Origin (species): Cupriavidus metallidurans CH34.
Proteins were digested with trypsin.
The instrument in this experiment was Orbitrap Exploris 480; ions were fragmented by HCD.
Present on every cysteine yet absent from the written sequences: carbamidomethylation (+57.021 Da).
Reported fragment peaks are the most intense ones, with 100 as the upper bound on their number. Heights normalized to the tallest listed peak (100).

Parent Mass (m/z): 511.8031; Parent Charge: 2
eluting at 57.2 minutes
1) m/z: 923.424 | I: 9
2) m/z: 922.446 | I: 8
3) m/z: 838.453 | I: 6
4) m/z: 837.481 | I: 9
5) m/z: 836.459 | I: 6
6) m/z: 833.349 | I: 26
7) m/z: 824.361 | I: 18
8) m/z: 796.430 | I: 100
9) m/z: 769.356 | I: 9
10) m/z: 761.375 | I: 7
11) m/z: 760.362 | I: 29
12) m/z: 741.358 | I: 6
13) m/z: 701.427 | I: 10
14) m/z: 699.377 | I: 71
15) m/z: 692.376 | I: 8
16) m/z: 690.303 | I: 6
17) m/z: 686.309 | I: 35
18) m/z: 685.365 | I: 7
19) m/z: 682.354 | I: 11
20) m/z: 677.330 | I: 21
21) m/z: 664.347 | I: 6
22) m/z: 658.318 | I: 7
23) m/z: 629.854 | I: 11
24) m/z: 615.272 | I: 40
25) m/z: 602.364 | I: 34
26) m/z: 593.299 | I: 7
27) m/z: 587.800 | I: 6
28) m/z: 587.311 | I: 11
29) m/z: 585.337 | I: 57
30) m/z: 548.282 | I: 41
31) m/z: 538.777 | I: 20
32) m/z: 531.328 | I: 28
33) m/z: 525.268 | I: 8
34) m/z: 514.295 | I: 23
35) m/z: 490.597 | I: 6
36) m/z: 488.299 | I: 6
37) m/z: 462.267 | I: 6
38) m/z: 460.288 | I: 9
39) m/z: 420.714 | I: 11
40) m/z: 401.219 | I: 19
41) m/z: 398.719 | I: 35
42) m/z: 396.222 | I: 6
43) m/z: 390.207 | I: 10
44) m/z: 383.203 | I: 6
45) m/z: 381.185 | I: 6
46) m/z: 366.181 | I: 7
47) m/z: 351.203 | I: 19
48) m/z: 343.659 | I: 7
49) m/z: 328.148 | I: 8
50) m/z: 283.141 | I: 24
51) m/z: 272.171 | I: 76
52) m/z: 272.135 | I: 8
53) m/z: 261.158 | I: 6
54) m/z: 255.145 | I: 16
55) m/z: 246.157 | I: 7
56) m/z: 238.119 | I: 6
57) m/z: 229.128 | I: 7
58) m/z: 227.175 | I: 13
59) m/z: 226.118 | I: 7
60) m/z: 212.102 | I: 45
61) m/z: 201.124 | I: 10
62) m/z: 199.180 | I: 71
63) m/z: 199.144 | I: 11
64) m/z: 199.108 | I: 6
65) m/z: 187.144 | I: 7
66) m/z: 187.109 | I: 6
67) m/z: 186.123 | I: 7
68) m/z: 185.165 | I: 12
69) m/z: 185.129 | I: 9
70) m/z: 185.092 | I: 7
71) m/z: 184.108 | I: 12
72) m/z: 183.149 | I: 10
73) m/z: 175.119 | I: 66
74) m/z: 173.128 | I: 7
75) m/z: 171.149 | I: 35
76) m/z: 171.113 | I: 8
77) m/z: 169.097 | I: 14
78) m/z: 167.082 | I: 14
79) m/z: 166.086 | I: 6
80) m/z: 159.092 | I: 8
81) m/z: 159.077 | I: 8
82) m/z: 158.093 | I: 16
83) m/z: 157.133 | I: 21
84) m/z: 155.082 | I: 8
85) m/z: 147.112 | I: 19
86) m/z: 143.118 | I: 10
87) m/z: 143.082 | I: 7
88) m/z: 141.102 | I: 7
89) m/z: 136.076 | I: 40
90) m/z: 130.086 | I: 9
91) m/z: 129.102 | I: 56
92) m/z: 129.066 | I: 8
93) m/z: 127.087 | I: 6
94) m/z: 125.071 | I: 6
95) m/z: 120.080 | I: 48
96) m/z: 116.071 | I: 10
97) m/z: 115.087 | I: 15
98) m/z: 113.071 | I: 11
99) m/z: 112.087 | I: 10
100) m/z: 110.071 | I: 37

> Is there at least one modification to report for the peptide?
The answer is no.

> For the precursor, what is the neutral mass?
1021.592 Da, where the mass equals 2 times (m/z − 1.00728).

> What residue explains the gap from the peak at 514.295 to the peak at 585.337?
Delta = 71.042; match: alanine (A) (residue mass 71.037).

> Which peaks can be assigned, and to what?
m/z 112.087: imm. R-NH3
m/z 158.093: y1-NH3
m/z 175.119: y1
m/z 199.180: a2
m/z 227.175: b2
m/z 255.145: y2-NH3
m/z 272.171: y2
m/z 283.141: internal PNA
m/z 383.203: y3-H2O
m/z 390.207: y7-NH3++
m/z 396.222: internal IPNA
m/z 398.719: y7++
m/z 514.295: y4
m/z 525.268: internal PNAIE
m/z 585.337: y5
m/z 682.354: y6-NH3
m/z 699.377: y6
m/z 796.430: y7

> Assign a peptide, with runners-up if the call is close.
#1 LIPNAIEPR (99%)
Probable second peptide in the scan: RDEVDAM(ox)VAATLAR (3+), giving y2 246.157, b2 272.135, y4 460.288, y5 531.328, y6 602.364, b5 615.272, b6 686.309, y7 701.427, b7 833.349